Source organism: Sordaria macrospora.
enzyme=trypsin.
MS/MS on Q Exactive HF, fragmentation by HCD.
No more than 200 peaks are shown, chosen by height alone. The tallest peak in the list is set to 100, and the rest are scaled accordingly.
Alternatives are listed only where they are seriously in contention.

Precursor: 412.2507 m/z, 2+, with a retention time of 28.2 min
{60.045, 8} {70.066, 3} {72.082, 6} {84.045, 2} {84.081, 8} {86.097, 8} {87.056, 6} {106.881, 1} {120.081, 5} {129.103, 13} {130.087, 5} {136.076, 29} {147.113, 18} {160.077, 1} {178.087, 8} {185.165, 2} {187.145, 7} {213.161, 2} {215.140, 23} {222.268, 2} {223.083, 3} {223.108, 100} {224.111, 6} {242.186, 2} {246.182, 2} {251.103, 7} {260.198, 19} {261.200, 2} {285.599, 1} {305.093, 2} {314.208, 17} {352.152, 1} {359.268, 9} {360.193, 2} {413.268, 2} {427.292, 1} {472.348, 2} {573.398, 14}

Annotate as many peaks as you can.
223.108: a2 | 136.076: immonium Y | 215.140: internal TL | 260.198: y2 | 147.113: y1 | 314.208: internal TLV | 573.398: y5 | 129.103: y1-H2O | 359.268: y3 | 84.081: immonium K-NH3 | 86.097: immonium L/I | 60.045: a1 | 187.145: internal TL-CO | 251.103: b2 | 224.111: a2 M+1 | 72.082: immonium V | 130.087: y1-NH3 | 185.165: internal LV-CO | 213.161: internal LV | 472.348: y4 | 261.200: y2 M+1 | 242.186: y2-H2O | 427.292: internal TLVL | 352.152: b3

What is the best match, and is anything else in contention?
SYTLVLK
P(correct): 99%

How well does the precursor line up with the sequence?
Calc. m/z 412.2498, error +2.1 ppm.

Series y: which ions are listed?
y1, y2, y3, y4 and y5.

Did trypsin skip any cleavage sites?
No, none.

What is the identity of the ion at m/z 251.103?
m/z 251.103 = b2; the first 2 residues (SY), charge 1+.